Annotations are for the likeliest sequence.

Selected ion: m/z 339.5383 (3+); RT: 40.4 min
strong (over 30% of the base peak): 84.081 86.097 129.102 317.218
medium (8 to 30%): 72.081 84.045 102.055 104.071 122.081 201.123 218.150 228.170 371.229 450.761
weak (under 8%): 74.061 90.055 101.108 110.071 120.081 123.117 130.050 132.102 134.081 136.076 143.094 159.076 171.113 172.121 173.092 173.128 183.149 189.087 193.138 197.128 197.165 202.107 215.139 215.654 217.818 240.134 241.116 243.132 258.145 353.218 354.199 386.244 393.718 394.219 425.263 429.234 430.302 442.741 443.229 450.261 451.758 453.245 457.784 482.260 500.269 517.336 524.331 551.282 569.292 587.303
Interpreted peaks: immonium V = 72.081 | immonium E-H2O = 84.045 | immonium K-NH3 = 84.081 | immonium L/I = 86.097 | y1 = 90.055 | a1 = 101.108 | immonium E = 102.055 | y2-NH3 = 201.123 | int. EI-CO = 215.139 | y4(2+) = 215.654 | y2 = 218.150 | int. VK = 228.170 | b2-H2O = 240.134 | b2-NH3 = 241.116 | int. EI = 243.132 | b2 = 258.145 | y3 = 317.218 | b3-H2O = 353.218 | b3-NH3 = 354.199 | b3 = 371.229 | int. ESIV = 429.234 | y4 = 430.302 | b4-H2O = 482.260 | b4 = 500.269 | y5 = 517.336 | b5-H2O = 569.292 | b5 = 587.303
Putative IDs:
- KEIESIVKA (99%)
Mods: none
Monoisotopic mass: 1015.5914 Da
Species: Homo sapiens
Precursor neutral mass: 1015.593 Da
Order taken from the database: K1-E2

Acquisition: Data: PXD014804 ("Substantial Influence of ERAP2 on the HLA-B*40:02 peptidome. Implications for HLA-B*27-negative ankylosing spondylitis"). Origin (species): Homo sapiens. Conditions of this sample: strain: HMy2.C1R transfected with HLA-B*40:02; material: B lymphoblastoid cells; extract: HLA class I-bound peptides (W6/32 immunoaffinity, acid elution). Proteolytic digestion was not part of the sample preparation. Data were collected with HCD fragmentation on Q Exactive.